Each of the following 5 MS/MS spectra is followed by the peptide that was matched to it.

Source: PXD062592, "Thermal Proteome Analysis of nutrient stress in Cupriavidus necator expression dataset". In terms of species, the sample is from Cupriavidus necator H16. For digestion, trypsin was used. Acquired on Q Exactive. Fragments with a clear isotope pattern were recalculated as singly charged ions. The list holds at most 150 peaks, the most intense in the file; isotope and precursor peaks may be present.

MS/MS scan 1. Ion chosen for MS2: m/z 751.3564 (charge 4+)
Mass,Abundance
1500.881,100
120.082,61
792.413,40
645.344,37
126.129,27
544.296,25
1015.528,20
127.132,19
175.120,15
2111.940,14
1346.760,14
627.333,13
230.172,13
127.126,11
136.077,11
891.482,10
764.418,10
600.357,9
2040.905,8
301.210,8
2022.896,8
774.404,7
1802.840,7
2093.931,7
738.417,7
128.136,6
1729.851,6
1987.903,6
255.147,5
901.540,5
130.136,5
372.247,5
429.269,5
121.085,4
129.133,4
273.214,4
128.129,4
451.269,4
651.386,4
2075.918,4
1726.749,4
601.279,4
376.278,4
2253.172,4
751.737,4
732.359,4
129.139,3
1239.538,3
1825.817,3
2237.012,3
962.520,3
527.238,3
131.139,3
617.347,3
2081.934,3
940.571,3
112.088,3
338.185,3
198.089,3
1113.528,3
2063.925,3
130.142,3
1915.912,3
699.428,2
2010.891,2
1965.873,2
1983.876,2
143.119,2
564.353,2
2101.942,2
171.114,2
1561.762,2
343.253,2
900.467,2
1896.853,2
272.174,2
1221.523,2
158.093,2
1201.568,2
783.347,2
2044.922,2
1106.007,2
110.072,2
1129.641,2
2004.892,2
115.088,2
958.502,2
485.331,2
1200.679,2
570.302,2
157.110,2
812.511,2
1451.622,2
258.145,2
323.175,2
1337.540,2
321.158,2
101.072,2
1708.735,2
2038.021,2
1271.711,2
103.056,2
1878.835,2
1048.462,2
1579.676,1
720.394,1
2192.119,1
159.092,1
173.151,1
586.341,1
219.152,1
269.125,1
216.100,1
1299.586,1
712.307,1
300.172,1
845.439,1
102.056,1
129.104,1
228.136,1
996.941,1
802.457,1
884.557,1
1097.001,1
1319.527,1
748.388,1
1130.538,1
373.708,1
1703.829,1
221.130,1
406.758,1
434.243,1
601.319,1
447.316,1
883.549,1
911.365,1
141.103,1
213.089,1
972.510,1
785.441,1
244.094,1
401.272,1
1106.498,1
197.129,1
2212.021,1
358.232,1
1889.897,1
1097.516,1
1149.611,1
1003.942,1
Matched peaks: R-NH3 immonium at 112.088, F immonium at 120.082, F immonium+i at 121.085, reporter ion at 126.129, reporter ion at 127.126, reporter ion at 127.132, reporter ion at 128.129, reporter ion at 128.136, reporter ion at 129.133, reporter ion at 129.139, reporter ion at 130.136, reporter ion at 130.142, reporter ion at 131.139, Y immonium at 136.077, internal VA-CO at 143.119, y1-H2O at 157.110, y1-NH3 at 158.093, internal VA at 171.114, y1 at 175.120, internal AGS-H2O at 198.089, internal AGS at 216.100, internal VAG at 228.136, tag ion at 230.172, internal GAD at 244.094, internal SAV at 258.145, a1 at 273.214, b1 at 301.210, y2-NH3 at 321.158, y2 at 338.185, b2 at 358.232, a3 at 401.272, b3 at 429.269, y3-NH3 at 434.243, y3 at 451.269, b4 at 544.296, y4 at 564.353, a5 at 617.347, b5-H2O at 627.333, b5 at 645.344, y5 at 651.386, y6 at 738.417, a6 at 764.418, b6-H2O at 774.404, b6 at 792.413, b7 at 891.482, y8 at 958.502, b8 at 962.520, y9 at 1015.528, y22-H2O^2 at 1097.001, y22^2 at 1106.007, y10-NH3 at 1113.528, y12-NH3 at 1337.540, y13 at 1451.622, y15 at 1579.676, y16-H2O at 1708.735, y16 at 1726.749, y17 at 1825.817, y18-H2O at 1878.835, y18 at 1896.853, y19-H2O at 1965.873, y19 at 1983.876, b19 at 1987.903, y20-H2O at 2022.896, y20 at 2040.905, b20 at 2044.922, y21-H2O at 2093.931, b21 at 2101.942, y21 at 2111.940
Top hit: [TMT6plex]-AGADTFVAGSAVFGAPDADGGYSSILYR plus a calcium ion in place of two protons (+37.947 Da), site not determined
Conf.: 90%

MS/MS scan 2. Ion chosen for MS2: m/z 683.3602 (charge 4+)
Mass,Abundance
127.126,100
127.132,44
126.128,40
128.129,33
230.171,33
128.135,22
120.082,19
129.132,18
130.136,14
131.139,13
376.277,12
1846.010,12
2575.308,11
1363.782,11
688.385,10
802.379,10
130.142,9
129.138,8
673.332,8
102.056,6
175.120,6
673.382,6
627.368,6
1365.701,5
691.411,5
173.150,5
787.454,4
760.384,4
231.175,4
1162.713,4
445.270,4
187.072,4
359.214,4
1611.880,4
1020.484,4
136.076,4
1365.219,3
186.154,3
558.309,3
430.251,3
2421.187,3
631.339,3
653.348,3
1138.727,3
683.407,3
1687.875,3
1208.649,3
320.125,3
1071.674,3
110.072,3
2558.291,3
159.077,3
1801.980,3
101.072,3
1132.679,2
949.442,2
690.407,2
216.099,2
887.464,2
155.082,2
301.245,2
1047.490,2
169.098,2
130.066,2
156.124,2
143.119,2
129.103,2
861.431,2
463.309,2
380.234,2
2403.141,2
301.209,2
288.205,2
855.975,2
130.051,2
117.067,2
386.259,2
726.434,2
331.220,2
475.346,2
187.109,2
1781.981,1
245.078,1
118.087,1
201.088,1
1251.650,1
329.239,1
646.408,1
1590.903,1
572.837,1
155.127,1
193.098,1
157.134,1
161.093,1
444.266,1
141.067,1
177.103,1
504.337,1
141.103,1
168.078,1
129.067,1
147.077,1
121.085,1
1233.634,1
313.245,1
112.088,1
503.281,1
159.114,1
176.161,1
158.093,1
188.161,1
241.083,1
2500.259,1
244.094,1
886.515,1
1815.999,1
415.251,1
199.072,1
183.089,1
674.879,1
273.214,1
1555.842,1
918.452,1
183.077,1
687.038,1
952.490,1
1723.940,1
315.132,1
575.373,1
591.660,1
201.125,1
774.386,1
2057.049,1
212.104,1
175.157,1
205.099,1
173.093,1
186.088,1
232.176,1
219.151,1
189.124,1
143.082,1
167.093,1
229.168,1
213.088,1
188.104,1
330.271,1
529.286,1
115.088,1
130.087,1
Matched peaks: Q immonium at 101.072, E immonium at 102.056, F immonium at 120.082, F immonium+i at 121.085, reporter ion at 126.128, reporter ion at 127.126, reporter ion at 127.132, reporter ion at 128.129, reporter ion at 128.135, reporter ion at 129.132, reporter ion at 129.138, reporter ion at 130.136, reporter ion at 130.142, reporter ion at 131.139, tag ion at 230.171, tag ion+i at 231.175, tag ion+2i at 232.176, internal AQD at 315.132, a1 at 331.220, b1 at 359.214, y1 at 376.277, b2 at 430.251, y2 at 504.337, b3 at 558.309, y3 at 575.373, y4 at 646.408, b4 at 673.332, a5 at 774.386, b5 at 802.379, y12^2 at 855.975, b6 at 949.442, b7 at 1020.484, y11 at 1611.880, y13 at 1781.981
Top hit: [TMT6plex]-EAQDEFAVGSQNK[TMT6plex]AEAAQK[TMT6plex] plus a sodium ion in place of a proton (+21.982 Da), site not determined
Conf.: 90%

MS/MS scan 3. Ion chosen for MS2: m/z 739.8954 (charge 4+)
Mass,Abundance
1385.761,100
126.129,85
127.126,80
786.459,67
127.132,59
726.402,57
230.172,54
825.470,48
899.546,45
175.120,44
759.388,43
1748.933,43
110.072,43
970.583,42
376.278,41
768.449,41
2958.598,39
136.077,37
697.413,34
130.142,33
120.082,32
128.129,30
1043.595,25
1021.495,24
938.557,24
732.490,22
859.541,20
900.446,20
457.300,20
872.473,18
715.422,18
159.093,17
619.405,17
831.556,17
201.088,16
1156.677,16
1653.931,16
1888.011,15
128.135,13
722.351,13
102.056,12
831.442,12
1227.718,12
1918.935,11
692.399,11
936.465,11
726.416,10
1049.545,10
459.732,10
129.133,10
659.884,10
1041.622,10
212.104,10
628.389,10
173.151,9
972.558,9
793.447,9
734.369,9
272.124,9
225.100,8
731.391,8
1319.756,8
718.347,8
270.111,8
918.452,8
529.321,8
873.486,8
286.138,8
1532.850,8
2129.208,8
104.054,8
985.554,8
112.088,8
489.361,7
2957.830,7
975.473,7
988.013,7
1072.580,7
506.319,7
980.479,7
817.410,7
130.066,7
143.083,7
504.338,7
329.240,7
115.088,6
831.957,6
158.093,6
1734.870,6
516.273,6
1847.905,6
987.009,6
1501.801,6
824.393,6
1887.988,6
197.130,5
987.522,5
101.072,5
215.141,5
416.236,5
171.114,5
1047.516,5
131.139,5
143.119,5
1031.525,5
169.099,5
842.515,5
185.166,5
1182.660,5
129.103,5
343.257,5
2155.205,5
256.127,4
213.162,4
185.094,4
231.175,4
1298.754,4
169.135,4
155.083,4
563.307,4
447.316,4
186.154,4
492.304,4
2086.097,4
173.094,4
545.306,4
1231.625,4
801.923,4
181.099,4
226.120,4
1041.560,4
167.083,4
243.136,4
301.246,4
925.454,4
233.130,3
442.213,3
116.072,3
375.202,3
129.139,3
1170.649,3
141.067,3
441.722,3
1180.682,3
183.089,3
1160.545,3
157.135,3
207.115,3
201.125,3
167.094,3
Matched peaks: Q immonium at 101.072, E immonium at 102.056, M immonium at 104.054, R-NH3 immonium at 112.088, reporter ion at 126.129, reporter ion at 127.126, reporter ion at 127.132, reporter ion at 128.129, reporter ion at 128.135, reporter ion at 129.133, reporter ion at 129.139, reporter ion at 130.142, reporter ion at 131.139, y1-NH3 at 158.093, W immonium at 159.093, y1 at 175.120, tag ion at 230.172, tag ion+i at 231.175, internal PGD at 270.111, internal GDV at 272.124, a1 at 301.246, b1 at 329.240, b2 at 457.300, b5 at 726.402, b6 at 825.470, y5-NH3 at 842.515, y5 at 859.541, b7 at 938.557, y6-H2O at 970.583, y9 at 1385.761, y13 at 1847.905, y14 at 1918.935
Top hit: [TMT6plex]-VQPGDVLVADMTDPNWEPVMK[TMT6plex]R as its M+1 isotope
Conf.: 90%
Explained intensity: 40%

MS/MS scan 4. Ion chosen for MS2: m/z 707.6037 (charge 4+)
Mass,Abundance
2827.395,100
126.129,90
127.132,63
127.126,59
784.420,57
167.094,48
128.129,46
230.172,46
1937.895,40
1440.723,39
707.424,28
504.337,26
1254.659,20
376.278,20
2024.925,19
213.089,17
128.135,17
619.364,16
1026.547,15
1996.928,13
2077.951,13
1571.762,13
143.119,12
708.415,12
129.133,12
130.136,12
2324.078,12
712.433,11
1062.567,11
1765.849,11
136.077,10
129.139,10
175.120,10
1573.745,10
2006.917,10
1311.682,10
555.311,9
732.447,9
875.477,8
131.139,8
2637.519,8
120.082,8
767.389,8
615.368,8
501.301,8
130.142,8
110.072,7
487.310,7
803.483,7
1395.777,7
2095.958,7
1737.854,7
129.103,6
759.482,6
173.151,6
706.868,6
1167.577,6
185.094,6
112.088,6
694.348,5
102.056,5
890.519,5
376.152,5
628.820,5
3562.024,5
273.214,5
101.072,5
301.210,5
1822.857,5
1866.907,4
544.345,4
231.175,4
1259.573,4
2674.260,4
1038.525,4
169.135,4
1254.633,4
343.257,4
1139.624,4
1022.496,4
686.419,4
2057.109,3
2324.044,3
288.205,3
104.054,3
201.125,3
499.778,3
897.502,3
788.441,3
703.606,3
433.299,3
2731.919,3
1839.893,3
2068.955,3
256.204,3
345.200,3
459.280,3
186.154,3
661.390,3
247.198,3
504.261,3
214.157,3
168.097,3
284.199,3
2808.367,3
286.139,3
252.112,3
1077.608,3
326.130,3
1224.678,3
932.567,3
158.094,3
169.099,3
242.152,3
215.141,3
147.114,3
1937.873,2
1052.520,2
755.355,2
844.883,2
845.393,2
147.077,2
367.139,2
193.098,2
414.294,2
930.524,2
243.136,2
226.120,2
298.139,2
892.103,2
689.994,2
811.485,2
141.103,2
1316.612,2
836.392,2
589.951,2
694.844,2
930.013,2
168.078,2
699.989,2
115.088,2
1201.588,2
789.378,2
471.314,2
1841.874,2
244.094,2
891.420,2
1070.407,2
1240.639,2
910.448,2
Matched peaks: Q immonium at 101.072, E immonium at 102.056, M immonium at 104.054, H immonium at 110.072, R-NH3 immonium at 112.088, reporter ion at 126.129, reporter ion at 127.126, reporter ion at 127.132, reporter ion at 128.129, reporter ion at 128.135, reporter ion at 129.133, reporter ion at 129.139, reporter ion at 130.136, reporter ion at 130.142, reporter ion at 131.139, internal AP-CO at 141.103, internal AP at 169.099, internal PD-CO at 185.094, internal PD at 213.089, internal LE-CO at 215.141, tag ion at 230.172, tag ion+i at 231.175, b2-H2O^2 at 242.152, internal LE at 243.136, internal DQ at 244.094, internal H[Carbamidomethyl]G at 252.112, internal IDG at 286.139, internal MH[Carbamidomethyl] at 326.130, b1 at 345.200, internal H[Carbamidomethyl]GD at 367.139, y1 at 376.278, y2-NH3 at 487.310, b2 at 501.301, y2 at 504.337, a3 at 544.345, b3-NH3 at 555.311, y3 at 619.364, y10^2 at 694.348, y10^2+i at 694.844, y4 at 732.447, b5-NH3 at 767.389, b5 at 784.420, y5 at 803.483, y6 at 890.519, b6 at 897.502, y16^2 at 1022.496, b7 at 1026.547, y8 at 1062.567, b8 at 1139.624, b9 at 1254.659, b10 at 1311.682, b11 at 1440.723, b12 at 1571.762, y12 at 1573.745, a13 at 1737.854, b13 at 1765.849, b14 at 1822.857, b15 at 1937.895, a16 at 1996.928, b16-H2O at 2006.917, b16 at 2024.925, b17-H2O at 2077.951, b17 at 2095.958, b19 at 2324.078, p at 2827.395
Top hit: [TMT6plex]-DRAPDLEIDGEMH[Carbamidomethyl]GDSALDQK[TMT6plex]
Conf.: 90%
Mass error: -0.1 ppm
Explained intensity: 71%

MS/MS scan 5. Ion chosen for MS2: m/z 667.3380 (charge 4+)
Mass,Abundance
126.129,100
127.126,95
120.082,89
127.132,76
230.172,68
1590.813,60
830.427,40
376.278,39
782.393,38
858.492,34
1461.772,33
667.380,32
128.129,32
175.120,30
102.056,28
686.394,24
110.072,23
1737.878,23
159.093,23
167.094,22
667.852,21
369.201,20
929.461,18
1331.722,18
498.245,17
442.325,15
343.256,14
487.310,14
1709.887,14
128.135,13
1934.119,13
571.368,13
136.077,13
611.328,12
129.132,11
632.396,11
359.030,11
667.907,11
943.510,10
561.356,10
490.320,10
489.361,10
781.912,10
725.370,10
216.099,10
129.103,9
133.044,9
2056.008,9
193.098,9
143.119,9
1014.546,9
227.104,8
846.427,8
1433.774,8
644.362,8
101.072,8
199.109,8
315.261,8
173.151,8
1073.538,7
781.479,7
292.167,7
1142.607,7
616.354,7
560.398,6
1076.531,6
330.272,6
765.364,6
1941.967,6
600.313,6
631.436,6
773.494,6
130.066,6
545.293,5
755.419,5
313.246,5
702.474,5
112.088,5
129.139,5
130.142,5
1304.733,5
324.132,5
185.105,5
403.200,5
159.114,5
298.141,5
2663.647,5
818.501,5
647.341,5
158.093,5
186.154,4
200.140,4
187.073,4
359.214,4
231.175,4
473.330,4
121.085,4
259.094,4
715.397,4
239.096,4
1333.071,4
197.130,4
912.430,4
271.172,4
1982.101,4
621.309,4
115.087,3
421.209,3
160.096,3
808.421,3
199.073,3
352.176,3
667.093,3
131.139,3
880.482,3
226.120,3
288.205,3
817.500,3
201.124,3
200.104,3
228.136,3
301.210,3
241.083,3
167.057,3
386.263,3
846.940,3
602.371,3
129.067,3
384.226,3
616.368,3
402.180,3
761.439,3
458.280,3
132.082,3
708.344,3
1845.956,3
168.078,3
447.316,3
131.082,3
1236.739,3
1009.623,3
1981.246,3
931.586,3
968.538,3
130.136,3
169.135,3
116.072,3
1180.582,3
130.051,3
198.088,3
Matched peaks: E immonium at 102.056, H immonium at 110.072, R-NH3 immonium at 112.088, F immonium at 120.082, F immonium+i at 121.085, reporter ion at 126.129, reporter ion at 127.126, reporter ion at 127.132, reporter ion at 128.129, reporter ion at 128.135, reporter ion at 129.132, reporter ion at 129.139, reporter ion at 130.136, reporter ion at 130.142, reporter ion at 131.139, C(cam) immonium at 133.044, y1-NH3 at 158.093, y1 at 175.120, y2^2 at 185.105, internal NI-CO at 200.140, internal NI at 228.136, tag ion at 230.172, tag ion+i at 231.175, internal EE-H2O at 241.083, internal EE at 259.094, a1 at 315.261, internal EH[Carbamidomethyl] at 324.132, b1 at 343.256, y2-NH3 at 352.176, y2 at 369.201, b2 at 442.325, internal EK[TMT6plex] at 487.310, y3 at 498.245, b3 at 571.368, y4 at 611.328, internal EK[TMT6plex]E at 616.354, internal C[Carbamidomethyl]EK[TMT6plex] at 647.341, b4 at 686.394, y5-NH3 at 708.344, y5 at 725.370, y6-NH3 at 765.364, y6 at 782.393, b5 at 846.427, y7-NH3 at 912.430, y7 at 929.461, y8 at 1076.531, a8 at 1433.774, b8 at 1461.772, b9 at 1590.813, a10 at 1709.887, b10 at 1737.878, b12 at 1941.967, b13 at 2056.008
Top hit: [TMT6plex]-IVEDC[Carbamidomethyl]EK[TMT6plex]EEFFGNIEH[Carbamidomethyl]R
Conf.: 90%
Mass error: +0.6 ppm
Explained intensity: 60%